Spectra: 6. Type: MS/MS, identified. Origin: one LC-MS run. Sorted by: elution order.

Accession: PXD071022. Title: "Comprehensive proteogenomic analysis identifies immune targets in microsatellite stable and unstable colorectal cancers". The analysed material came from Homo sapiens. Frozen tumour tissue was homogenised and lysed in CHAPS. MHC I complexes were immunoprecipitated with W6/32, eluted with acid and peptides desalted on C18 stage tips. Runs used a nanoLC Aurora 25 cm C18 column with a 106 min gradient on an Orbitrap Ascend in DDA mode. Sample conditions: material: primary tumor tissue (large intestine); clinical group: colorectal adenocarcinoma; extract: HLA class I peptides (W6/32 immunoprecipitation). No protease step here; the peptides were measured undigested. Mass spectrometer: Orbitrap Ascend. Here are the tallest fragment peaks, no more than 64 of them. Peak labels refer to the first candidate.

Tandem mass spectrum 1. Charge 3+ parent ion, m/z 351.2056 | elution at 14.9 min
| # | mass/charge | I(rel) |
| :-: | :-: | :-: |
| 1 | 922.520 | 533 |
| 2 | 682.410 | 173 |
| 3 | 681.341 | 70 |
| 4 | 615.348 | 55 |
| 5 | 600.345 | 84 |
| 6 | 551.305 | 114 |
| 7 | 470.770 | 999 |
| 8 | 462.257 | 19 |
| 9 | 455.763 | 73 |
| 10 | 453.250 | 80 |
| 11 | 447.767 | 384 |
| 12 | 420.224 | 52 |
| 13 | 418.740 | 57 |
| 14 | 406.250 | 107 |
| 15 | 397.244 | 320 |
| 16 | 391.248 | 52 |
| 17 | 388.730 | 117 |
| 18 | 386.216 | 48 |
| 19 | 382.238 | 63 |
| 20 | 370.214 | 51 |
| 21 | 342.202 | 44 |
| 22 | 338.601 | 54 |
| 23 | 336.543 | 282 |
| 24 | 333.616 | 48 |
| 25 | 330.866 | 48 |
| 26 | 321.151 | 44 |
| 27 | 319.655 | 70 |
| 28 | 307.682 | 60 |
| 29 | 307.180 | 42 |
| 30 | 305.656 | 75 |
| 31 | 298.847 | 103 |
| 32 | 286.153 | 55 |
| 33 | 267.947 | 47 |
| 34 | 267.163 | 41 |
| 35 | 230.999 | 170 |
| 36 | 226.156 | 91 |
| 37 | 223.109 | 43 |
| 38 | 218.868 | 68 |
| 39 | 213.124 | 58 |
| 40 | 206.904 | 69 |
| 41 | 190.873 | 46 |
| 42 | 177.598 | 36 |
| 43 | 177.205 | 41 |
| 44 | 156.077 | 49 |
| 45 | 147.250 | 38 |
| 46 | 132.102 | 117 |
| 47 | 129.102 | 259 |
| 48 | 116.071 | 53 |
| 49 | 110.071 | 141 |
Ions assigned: y1 +L at 132.10; y5 at 682.41; y7++ +PG at 418.74; y8++ +S at 462.26; b4 at 370.21; y8-H2O++ at 453.25; H immonium at 110.07
Top hit: KSPGKERHL, probability 90%
Modifications: none
Protein match: Nucleolar pre-ribosomal-associated protein 1 (URB1, O60287)

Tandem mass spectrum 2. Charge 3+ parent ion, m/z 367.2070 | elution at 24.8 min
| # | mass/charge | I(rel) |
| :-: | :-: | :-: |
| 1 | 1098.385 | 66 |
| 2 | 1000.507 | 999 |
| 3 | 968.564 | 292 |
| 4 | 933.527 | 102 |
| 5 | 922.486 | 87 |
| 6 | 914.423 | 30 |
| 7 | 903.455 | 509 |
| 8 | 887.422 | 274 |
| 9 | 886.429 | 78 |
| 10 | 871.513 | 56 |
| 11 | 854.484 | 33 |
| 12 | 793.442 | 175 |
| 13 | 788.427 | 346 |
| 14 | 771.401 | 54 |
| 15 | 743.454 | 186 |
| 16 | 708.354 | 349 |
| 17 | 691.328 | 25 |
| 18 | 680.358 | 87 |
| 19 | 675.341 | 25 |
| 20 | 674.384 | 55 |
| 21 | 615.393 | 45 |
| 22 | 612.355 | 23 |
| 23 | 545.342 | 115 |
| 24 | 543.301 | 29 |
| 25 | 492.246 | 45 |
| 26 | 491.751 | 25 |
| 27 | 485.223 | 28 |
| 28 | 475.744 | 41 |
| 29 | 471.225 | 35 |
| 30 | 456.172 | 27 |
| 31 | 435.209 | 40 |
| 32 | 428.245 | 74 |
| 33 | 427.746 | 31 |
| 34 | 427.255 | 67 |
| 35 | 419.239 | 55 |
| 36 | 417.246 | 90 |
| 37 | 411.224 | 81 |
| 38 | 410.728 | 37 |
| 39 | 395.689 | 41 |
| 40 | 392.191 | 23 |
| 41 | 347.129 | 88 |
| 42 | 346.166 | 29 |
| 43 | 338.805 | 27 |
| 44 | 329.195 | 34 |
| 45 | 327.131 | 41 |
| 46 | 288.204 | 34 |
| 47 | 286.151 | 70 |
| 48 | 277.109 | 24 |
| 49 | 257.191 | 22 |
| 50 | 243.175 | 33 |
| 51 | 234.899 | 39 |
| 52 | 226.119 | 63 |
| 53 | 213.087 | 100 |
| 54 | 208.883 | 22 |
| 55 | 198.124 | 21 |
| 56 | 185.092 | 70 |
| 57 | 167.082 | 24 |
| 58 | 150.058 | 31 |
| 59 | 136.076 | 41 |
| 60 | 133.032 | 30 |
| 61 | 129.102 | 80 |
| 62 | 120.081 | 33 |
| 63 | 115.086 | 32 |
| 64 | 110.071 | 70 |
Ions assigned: y5 at 615.39; y6 +Q at 743.45; y7 +Q at 871.51; y8 +P at 968.56; b4 at 485.22; y7-NH3 at 854.48; y7-NH3++ at 427.75
Top hit: MPQQARQKL, probability 90%
Modifications: none
Protein match: Phospholamban (PLN, P26678)
Further peaks fit a co-eluting peptide: VPDNEKERL/3 at m/z 367.20, with y2 at 288.20; y3 at 417.25; y4 at 545.34; y5 at 674.38; y6 at 788.43; y7 at 903.46; y8 at 1000.51

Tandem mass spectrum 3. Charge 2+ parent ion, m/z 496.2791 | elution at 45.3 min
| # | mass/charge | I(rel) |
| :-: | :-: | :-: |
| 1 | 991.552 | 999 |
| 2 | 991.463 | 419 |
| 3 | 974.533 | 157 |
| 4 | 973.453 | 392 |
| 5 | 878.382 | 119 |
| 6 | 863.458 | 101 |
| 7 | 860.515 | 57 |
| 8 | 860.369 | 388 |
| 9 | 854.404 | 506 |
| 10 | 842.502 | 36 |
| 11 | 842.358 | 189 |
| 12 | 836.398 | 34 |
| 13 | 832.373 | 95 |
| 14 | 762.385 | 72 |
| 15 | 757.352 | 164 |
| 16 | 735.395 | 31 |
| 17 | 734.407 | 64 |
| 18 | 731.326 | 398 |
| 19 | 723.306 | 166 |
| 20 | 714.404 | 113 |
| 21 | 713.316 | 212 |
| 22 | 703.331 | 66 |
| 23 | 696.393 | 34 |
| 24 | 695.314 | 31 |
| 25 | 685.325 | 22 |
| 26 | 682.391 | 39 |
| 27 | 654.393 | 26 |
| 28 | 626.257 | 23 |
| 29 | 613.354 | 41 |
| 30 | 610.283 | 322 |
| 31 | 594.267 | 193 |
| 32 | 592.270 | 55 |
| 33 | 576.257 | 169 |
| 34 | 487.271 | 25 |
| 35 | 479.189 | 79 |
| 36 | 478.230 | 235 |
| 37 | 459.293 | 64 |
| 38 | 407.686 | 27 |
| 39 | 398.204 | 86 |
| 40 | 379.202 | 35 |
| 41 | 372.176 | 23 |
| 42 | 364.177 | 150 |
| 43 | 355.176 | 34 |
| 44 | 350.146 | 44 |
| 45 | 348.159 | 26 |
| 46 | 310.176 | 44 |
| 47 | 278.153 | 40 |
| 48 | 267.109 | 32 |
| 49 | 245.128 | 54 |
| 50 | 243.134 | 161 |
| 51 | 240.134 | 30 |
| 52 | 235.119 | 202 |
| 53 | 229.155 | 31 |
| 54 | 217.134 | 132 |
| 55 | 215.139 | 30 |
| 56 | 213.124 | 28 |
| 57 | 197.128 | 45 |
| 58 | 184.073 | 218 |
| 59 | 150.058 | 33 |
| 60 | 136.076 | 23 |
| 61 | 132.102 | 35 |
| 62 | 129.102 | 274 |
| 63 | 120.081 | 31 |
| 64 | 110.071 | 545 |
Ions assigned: y1 +M at 150.06; y2 +K at 278.15; y3 +T at 379.20; y6 +LEI at 734.41; y7 +E at 863.46; b5 at 613.35; b6 +T at 714.40; b7 +K at 842.50; b2-H2O at 240.13; b6-H2O at 696.39; precursor-H2O++ at 487.27; precursor at 991.55
Top hit: KELEITKM, probability 90%
Modifications: none
Protein match: Golgin subfamily B member 1 (GOLGB1, Q14789)
Further peaks fit a co-eluting peptide: HPFPDHEL/2 at m/z 496.24, with y1 at 132.10; b2 at 235.12; y3 at 398.20; b5 at 594.27; y5 at 610.28; b6 at 731.33; y6 at 757.35; y7 at 854.40; b7 at 860.37

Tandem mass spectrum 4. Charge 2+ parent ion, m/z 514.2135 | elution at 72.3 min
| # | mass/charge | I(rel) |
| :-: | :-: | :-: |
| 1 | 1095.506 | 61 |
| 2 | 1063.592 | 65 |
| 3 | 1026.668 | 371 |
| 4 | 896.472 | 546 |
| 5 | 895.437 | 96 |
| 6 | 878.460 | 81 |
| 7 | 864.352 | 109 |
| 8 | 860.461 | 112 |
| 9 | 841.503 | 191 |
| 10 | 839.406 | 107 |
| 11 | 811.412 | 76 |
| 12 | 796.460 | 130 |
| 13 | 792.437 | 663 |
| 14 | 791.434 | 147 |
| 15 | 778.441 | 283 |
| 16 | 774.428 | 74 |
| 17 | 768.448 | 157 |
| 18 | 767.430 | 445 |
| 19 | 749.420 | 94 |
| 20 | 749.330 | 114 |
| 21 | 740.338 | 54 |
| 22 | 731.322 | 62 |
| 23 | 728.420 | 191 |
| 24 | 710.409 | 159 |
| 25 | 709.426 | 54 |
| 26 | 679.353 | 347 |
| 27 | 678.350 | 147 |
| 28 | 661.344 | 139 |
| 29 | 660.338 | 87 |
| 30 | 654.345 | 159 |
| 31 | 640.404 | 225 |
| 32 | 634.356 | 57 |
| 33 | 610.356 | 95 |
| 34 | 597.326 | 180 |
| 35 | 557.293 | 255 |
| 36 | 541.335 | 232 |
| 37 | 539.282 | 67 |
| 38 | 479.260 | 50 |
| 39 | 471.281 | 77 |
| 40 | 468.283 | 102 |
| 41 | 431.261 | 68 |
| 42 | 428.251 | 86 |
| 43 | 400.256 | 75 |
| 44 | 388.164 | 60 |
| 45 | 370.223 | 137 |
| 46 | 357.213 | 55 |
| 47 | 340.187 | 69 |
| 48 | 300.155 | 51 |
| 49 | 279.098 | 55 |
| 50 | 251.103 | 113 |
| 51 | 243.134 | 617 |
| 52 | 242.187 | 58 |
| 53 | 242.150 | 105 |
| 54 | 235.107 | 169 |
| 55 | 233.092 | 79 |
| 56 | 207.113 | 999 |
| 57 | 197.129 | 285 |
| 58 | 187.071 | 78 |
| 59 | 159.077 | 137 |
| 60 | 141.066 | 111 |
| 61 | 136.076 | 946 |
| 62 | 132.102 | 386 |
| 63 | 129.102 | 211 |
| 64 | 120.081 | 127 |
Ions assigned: y2 +TM at 251.10; y3 +H at 388.16; y6 +FDV at 749.33; y7 +D at 864.35; b2 +YD at 279.10; y2-H2O at 233.09; y6-H2O at 731.32; F immonium at 120.08; Y immonium at 136.08
Top hit: YDFDVHTM, probability 90%
Modifications: none
Protein match: Cell division cycle protein 16 homolog (CDC16, Q13042)
Further peaks fit a co-eluting peptide: GEIKEPLEI/2 at m/z 514.29, with y1 at 132.10; b2 at 187.07; b3 at 300.16; b4 at 428.25; y4 at 471.28; b5 at 557.29; b6 at 654.35; y6 at 728.42; b7 at 767.43; y7 at 841.50; b8 at 896.47

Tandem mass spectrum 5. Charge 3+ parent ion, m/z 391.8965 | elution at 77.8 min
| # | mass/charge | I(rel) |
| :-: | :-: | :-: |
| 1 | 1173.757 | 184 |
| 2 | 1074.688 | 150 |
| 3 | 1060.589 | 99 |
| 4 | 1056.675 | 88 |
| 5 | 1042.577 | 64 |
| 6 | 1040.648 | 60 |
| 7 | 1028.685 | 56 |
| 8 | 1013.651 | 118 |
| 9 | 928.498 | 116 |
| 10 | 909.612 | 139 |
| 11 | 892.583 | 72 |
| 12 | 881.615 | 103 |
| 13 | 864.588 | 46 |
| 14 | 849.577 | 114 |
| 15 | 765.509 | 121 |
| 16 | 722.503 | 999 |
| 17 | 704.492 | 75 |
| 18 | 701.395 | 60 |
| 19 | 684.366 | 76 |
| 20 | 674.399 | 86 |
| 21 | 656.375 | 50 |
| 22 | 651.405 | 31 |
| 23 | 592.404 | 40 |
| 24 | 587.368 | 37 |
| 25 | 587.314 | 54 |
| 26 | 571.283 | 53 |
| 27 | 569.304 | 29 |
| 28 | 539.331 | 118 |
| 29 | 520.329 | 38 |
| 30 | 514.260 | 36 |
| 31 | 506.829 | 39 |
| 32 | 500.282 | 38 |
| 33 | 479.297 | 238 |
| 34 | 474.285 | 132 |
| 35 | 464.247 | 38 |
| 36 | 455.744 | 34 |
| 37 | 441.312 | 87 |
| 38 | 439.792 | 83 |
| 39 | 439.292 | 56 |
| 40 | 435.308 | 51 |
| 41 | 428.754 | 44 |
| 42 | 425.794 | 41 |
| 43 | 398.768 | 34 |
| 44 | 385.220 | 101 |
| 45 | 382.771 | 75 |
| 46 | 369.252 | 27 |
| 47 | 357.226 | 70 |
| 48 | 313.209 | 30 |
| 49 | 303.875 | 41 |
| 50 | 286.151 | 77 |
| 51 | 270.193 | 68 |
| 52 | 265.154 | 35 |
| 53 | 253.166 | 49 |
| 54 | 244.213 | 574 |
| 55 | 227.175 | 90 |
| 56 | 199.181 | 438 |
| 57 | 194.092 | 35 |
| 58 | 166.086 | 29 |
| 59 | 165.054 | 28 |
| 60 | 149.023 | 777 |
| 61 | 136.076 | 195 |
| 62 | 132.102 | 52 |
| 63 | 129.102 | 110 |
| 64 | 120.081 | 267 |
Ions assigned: y1 +L at 132.10; y3 +RW at 474.29; y4 +I at 587.37; y5 +S at 674.40; y8 +RTE at 1060.59; b2 +IR at 270.19; b4 +TE at 500.28; b5 +S at 587.31; b7++ +IR at 428.75; b8 +W at 1042.58; b2-NH3 at 253.17; b5-H2O at 569.30
Top hit: IRTESIRWL, probability 90%
Modifications: none
Protein match: Thioredoxin domain-containing protein 15 (TXNDC15, Q96J42)

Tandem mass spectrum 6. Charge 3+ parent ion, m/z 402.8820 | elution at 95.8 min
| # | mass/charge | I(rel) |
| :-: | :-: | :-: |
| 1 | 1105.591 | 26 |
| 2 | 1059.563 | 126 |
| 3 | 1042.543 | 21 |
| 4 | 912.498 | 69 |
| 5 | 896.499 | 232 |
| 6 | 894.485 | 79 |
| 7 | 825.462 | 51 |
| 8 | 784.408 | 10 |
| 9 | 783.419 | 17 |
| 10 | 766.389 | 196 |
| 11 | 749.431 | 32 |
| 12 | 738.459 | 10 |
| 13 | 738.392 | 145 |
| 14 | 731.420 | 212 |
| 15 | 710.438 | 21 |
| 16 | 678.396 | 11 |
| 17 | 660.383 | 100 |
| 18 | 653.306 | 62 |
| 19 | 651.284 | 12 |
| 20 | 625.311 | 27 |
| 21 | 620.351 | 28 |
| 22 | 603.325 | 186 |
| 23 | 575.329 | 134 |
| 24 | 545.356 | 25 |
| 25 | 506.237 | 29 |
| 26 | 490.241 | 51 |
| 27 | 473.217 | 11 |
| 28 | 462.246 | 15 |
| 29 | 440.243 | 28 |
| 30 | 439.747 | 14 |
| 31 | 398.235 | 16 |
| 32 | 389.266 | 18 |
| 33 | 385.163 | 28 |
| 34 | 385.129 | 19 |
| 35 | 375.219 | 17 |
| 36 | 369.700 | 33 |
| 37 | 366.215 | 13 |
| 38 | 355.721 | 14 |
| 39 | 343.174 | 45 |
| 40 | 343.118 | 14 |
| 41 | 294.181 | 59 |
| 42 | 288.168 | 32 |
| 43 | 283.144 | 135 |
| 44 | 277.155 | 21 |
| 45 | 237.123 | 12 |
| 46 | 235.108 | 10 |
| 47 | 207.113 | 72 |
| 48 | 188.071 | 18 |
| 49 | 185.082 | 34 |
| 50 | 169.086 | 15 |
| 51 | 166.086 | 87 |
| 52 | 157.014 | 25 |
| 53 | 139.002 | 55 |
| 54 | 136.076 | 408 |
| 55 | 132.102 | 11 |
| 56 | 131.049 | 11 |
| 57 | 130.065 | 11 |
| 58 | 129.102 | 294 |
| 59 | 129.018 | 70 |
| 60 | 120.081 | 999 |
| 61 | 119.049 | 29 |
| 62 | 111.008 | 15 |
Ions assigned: y1 +F at 166.09; y2 +K at 294.18; y5 +RFL at 710.44; y5++ at 355.72; y6 +D at 825.46; y7 +A at 896.50; y8 +Y at 1059.56; b5 at 653.31; y2-NH3 at 277.16; y7-H2O++ at 439.75; y7-NH3++ at 440.24; y8-NH3 at 1042.54; a2 at 283.14; a5 at 625.31; int(YA-CO) at 207.11; int(YA) at 235.11; int(ADR) at 343.17; int(ADRF) at 490.24; int(YADR) at 506.24; int(RFLK) at 545.36; F immonium at 120.08; Y immonium at 136.08
Top hit: FYADRFLKF, probability 99%
Modifications: none
Protein match: Phosphatidylinositol 4-phosphate 5-kinase type-1 beta (PIP5K1B, O14986)